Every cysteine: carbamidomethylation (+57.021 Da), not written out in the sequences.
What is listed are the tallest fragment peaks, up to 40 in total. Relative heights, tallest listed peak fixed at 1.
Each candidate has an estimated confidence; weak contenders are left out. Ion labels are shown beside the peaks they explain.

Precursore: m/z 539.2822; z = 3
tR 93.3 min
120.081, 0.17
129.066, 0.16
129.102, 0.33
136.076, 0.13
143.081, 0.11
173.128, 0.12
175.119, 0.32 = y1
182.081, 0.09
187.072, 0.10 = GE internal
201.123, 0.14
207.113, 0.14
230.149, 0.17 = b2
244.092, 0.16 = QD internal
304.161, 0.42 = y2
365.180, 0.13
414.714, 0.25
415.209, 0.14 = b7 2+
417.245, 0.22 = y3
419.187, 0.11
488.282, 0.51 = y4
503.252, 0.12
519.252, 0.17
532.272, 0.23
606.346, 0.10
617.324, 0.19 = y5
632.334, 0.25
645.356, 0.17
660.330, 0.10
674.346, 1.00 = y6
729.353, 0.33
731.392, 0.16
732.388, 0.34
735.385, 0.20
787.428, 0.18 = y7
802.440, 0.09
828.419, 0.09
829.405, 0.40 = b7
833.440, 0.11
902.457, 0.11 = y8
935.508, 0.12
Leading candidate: TKVEQQDLGEAIER [99%]
Modifications: none
Calculated monoisotopic mass: 1614.8213 Da
Precursor mass error: +2.1 ppm
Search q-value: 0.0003
Measured neutral mass: 1614.825 Da

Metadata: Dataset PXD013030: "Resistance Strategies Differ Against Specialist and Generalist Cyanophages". Experimental condition: organism: Synechococcus; treatment: cyanophage infection. Proteolysis was carried out with trypsin. The spectra come from Q Exactive, and fragmentation was by HCD.